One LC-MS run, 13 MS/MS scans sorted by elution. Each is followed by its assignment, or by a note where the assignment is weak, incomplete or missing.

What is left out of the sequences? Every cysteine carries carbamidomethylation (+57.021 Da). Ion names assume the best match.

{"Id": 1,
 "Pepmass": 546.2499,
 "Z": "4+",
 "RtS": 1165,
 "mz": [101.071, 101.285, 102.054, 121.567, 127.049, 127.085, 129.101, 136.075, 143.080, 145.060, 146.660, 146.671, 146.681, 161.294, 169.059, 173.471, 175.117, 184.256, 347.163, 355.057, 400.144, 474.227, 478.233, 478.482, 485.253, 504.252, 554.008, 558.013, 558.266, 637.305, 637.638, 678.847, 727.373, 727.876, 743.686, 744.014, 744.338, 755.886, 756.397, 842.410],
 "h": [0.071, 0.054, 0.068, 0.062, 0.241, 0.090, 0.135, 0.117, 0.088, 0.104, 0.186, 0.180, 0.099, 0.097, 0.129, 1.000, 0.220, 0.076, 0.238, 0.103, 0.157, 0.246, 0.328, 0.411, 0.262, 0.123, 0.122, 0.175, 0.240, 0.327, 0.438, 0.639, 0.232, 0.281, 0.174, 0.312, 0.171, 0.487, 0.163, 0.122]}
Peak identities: no assignments
Peptide: unknown

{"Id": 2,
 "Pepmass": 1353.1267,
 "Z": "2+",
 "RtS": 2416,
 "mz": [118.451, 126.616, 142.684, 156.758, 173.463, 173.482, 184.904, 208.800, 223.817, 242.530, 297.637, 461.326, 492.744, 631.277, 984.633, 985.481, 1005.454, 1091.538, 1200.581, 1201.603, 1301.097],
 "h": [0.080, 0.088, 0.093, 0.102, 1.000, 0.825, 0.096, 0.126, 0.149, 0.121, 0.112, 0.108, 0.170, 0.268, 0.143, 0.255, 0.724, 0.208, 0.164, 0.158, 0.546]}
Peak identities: no assignments
Peptide: unassigned

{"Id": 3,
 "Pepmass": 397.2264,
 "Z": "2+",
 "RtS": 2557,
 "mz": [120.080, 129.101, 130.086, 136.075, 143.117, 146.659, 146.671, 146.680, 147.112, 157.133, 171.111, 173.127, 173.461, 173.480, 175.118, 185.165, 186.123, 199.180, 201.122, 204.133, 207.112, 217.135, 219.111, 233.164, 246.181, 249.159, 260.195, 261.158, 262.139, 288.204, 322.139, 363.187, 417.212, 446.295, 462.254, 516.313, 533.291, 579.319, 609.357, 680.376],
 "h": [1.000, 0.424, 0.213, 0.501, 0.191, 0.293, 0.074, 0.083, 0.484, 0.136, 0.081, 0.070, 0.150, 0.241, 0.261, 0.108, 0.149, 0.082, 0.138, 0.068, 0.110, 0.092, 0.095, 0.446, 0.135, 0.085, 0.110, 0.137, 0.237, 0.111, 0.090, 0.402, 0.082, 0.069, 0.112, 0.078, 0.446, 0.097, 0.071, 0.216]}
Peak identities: immonium F (120.080) | y(1) (147.112) | a(2) (233.164) | y(5) (533.291) | y(1)-H2O (129.101) | y(3) (363.187) | y(2) (262.139) | y(1)-NH3 (130.086) | int(AV-CO) (143.117) | int(VT) (201.122) | b(2) (261.158) | y(4) (462.254) | int(FA) (219.111) | int(AV) (171.111) | int(VT-CO) (173.127)
Peptide: LFAVTDK
Confidence in the match: moderate, 75%
Could also be: LFESIGK (very low, 10%)

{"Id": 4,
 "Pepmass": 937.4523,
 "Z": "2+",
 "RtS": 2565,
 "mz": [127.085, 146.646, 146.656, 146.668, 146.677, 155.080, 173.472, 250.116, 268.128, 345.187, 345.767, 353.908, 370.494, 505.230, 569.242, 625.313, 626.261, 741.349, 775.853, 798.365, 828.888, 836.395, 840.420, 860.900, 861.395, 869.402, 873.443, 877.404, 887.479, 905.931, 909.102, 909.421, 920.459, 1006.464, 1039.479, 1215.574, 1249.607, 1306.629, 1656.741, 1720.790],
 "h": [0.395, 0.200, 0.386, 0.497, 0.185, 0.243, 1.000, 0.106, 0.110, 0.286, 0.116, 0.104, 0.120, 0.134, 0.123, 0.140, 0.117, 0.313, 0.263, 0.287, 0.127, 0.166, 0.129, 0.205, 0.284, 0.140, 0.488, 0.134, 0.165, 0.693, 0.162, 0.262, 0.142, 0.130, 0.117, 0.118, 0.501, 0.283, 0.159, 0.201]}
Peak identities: no assignments
Peptide: none found

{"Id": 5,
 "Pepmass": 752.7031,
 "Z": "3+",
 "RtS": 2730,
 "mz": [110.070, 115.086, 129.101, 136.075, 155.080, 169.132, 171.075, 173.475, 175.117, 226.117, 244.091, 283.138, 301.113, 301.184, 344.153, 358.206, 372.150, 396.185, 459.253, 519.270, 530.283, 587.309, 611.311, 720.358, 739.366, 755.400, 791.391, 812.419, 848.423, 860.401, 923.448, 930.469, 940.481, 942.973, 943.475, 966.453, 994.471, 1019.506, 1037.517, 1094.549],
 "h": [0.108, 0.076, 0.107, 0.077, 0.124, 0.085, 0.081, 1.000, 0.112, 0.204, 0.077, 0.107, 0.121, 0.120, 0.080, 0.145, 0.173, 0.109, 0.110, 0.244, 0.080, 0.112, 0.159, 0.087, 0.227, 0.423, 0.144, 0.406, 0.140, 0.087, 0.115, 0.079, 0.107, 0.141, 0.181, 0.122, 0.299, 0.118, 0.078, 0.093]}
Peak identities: no assignments
Peptide: no reliable match

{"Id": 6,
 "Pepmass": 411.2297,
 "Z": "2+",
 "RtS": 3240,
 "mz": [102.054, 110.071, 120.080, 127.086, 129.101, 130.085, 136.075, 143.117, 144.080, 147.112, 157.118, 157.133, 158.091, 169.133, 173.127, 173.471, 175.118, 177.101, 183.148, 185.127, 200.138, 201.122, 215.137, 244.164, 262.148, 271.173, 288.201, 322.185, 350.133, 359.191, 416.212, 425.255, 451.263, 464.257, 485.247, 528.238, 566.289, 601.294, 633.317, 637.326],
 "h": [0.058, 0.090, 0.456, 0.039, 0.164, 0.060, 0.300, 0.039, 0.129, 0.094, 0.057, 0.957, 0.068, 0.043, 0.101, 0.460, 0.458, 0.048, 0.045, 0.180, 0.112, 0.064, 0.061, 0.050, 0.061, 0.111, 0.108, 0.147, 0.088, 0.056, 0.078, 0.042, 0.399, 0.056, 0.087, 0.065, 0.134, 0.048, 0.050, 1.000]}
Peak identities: y(5) (637.326) | a(2) (157.133) | y(1) (175.118) | y(3) (451.263) | immonium Y (136.075) | b(2) (185.127) | y(4) (566.289) | y(2)-NH3 (271.173) | y(2) (288.201) | int(ADY) (350.133) | y(1)-NH3 (158.091)
Peptide: AIADYLR
Confidence in the match: high, 85%

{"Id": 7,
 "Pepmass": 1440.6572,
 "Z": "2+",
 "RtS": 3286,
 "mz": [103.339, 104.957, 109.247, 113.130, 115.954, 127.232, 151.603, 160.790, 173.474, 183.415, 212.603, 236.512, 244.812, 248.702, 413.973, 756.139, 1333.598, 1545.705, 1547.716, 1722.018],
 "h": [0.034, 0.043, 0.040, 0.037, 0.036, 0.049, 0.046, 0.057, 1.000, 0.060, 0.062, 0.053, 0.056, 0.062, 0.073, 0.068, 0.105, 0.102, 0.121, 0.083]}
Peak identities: no assignments
Peptide: none found

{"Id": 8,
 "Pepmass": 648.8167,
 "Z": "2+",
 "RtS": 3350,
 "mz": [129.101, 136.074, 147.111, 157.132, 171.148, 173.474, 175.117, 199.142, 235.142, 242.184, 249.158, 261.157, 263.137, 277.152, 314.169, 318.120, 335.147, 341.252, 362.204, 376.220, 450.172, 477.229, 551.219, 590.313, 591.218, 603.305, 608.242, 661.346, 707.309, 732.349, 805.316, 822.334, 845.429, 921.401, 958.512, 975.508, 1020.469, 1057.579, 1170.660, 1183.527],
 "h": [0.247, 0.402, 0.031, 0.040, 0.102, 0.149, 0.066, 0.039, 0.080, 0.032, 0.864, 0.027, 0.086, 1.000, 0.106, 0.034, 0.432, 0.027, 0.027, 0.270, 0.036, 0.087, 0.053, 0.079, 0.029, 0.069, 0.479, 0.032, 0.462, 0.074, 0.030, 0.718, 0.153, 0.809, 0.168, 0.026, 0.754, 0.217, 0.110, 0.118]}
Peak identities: no assignments
Peptide: no confident match

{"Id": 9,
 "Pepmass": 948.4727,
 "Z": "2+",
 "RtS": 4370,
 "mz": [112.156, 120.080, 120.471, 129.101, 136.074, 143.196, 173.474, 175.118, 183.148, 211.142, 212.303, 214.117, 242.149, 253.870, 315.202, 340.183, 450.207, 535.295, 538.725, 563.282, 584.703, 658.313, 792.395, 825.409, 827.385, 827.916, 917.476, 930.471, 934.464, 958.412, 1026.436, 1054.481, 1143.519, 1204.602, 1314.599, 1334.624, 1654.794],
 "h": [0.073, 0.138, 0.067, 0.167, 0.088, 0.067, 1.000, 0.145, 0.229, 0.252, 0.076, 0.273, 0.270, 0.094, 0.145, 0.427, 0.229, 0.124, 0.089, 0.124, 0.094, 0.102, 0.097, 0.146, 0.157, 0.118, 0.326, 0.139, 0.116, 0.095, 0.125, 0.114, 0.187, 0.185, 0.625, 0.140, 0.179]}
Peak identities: no assignments
Peptide: no confident match

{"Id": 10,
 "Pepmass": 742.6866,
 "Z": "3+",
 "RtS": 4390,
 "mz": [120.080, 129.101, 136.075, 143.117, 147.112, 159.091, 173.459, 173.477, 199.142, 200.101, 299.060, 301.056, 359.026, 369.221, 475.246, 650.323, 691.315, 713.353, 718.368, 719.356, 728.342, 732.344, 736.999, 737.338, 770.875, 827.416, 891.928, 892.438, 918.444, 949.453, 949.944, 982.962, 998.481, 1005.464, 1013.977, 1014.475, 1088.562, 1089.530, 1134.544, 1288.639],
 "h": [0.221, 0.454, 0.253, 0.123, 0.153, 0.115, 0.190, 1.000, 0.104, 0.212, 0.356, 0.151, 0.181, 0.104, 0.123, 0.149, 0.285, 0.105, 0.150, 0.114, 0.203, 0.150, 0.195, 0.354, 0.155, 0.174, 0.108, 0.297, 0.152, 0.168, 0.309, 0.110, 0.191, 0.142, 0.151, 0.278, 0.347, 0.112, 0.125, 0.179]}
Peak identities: no assignments
Peptide: unidentified

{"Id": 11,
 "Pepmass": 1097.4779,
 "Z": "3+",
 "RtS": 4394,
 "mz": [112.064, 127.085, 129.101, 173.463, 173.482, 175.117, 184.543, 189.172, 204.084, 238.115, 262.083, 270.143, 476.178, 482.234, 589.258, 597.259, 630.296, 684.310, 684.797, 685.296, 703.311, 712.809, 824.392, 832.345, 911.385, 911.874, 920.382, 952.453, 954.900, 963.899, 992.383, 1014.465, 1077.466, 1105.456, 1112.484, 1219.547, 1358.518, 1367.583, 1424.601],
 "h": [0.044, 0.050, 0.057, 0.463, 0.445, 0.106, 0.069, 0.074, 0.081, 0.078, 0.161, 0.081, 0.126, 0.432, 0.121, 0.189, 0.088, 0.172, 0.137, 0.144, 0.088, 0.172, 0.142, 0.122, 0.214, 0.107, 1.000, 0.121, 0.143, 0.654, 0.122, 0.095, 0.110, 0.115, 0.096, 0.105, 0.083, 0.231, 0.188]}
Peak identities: no assignments
Peptide: no confident match

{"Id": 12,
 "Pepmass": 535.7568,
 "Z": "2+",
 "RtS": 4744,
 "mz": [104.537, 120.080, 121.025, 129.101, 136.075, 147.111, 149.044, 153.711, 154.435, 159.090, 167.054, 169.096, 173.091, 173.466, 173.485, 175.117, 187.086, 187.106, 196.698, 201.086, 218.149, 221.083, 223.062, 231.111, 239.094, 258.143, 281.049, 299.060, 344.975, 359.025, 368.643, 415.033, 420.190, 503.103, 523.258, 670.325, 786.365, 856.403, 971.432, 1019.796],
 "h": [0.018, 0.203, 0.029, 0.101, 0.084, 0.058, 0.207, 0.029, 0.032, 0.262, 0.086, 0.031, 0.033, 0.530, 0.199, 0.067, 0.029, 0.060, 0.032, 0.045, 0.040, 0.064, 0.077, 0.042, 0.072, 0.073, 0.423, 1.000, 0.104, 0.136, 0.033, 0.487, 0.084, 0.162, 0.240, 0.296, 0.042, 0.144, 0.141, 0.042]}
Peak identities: y(5) (670.325) | immonium W (159.090) | y(4) (523.258) | immonium F (120.080) | y(6) (856.403) | y(7) (971.432) | y(6)-NH3²⁺ (420.190) | y(1) (175.117) | a(2) (187.106)
Peptide: VDWFSNFR
Confidence in the match: high, 95%

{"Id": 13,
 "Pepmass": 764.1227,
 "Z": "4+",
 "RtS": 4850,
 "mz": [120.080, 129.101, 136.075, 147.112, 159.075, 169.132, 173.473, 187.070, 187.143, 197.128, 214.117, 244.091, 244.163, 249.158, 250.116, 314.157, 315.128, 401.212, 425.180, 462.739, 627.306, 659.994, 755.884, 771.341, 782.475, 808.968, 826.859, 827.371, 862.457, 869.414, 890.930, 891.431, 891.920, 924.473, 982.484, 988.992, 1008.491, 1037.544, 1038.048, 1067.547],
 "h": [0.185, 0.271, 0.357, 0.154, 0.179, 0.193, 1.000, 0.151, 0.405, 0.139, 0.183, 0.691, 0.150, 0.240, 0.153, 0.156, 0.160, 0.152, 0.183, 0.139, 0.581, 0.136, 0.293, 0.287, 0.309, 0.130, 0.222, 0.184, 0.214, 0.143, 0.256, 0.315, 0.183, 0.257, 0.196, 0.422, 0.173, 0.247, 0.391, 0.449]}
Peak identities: no assignments
Peptide: unassigned

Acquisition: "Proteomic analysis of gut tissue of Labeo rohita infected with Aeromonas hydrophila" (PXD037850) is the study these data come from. Source organism: Labeo rohita. SDS lysis, FASP trypsin digestion, C18 tip cleanup; 1 ug peptides on Easy-nLC 1200 with Orbitrap Fusion, 120 min gradient, DDA, label-free quantification. Experimental condition: material: intestine tissue; treatment: vehicle (PBS injection); time: 48 hours post infection. Cleavage enzyme: trypsin. Instrument: Orbitrap Fusion (fragmentation by HCD).